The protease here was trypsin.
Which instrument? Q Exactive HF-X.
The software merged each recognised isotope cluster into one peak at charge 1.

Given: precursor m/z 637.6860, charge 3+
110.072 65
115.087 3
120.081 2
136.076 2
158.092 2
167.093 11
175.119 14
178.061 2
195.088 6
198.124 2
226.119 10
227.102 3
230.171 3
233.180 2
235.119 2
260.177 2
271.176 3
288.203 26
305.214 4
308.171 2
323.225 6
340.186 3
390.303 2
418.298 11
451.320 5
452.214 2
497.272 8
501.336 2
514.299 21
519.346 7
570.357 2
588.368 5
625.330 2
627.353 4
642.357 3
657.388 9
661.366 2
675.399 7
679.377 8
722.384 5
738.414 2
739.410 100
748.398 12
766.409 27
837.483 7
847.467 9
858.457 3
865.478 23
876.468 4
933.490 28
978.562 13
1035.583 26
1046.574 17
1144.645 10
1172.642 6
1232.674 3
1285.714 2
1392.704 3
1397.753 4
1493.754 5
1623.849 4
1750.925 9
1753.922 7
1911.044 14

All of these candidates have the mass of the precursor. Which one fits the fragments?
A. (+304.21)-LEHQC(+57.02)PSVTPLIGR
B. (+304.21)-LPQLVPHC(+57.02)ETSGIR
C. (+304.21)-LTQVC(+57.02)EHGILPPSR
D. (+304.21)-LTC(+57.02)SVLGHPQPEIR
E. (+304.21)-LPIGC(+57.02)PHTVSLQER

Choice D ((+304.21)-LTC(+57.02)SVLGHPQPEIR). Matched ions (b and y): 3 for A, 5 for B, 5 for C, 21 for D and 3 for E.

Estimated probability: 0.99
Matched peaks:
* 739.410 = y6
* 110.072 = imm. H
* 933.490 = y8
* 766.409 = b4
* 288.203 = y2
* 1035.583 = b7
* 865.478 = b5
* 514.299 = y4
* 1046.574 = y9
* 1911.044 = parent
* 175.119 = y1
* 978.562 = b6
* 748.398 = b4-H2O
* 418.298 = b1
* 167.093 = GH-CO internal
* 1144.645 = a8
* 226.119 = PQ internal
* 847.467 = b5-H2O
* 497.272 = y4-NH3
* 679.377 = b3
* 837.483 = a5
* 519.346 = b2
* 1172.642 = b8
* 195.088 = GH internal
* 1493.754 = y13
* 722.384 = y6-NH3
* 305.214 = cleaved tag
* 876.468 = y7
* 1397.753 = b10
* 1623.849 = b12
* 642.357 = y5
* 1232.674 = y11
* 227.102 = PE internal
* 340.186 = PEI internal
* 271.176 = y2-NH3
* 1392.704 = y12
* 858.457 = y7-H2O
* 390.303 = a1
* 661.366 = b3-H2O
* 738.414 = a4
* 198.124 = PQ-CO internal
* 452.214 = PQPE internal
* 235.119 = HP internal
* 308.171 = LGH internal
* 158.092 = y1-NH3
* 501.336 = b2-H2O
* 625.330 = y5-NH3